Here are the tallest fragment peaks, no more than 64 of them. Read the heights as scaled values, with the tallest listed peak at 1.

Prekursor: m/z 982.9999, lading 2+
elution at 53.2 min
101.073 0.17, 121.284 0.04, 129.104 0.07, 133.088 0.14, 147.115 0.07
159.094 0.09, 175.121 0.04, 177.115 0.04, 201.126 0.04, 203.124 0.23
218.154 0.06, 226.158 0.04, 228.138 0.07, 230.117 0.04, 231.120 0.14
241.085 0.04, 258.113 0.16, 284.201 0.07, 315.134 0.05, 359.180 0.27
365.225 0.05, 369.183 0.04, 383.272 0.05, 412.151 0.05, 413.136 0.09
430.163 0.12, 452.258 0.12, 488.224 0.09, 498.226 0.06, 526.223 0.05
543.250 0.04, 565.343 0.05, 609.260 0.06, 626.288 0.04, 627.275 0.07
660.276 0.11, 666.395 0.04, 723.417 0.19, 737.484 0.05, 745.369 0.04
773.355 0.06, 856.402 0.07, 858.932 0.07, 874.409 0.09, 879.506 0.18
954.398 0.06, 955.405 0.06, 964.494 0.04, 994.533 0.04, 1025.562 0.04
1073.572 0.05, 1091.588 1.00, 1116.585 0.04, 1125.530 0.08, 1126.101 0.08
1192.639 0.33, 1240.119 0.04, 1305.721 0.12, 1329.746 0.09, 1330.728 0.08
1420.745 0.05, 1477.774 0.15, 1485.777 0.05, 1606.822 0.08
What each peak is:
  101.073 immonium Q
  129.104 y1-H2O
  147.115 y1
  201.126 y2-NH3
  203.124 a2
  218.154 y2
  228.138 internal-VQ
  230.117 internal-QE-CO
  231.120 b2
  258.113 internal-QE
  315.134 internal-QEG
  359.180 b3
  365.225 y3
  369.183 internal-PDGV
  430.163 internal-QEGD
  452.258 y4
  488.224 b4
  565.343 y5
  660.276 b6
  666.395 y6
  723.417 y7
  745.369 a7
  773.355 b7
  856.402 b8-H2O
  858.932 y17-H2O++
  874.409 b8
  879.506 y9
  994.533 y10
  1073.572 y11-H2O
  1091.588 y11
  1192.639 y12
  1305.721 y13
  1420.745 y14
  1477.774 y15
  1606.822 y16
ID: MVQEGDLTPDGVGTLSFAK
Assignment confidence: firm, 99%
Chemical formula: C85H137N21O30S
Monoisotopic mass: 1963.9561 Da
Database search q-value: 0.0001
Source protein: Proline--tRNA ligase (proS, A0A2X0R1A9)
Residues: 386-404
Taxon: Brochothrix thermosphacta

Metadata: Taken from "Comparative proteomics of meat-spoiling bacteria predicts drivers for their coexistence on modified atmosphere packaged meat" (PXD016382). Sample conditions: material: bacterial cells; medium: meat simulation medium; time: exponential growth phase. The digest was prepared with trypsin. Acquired on Q Exactive HF-X with HCD.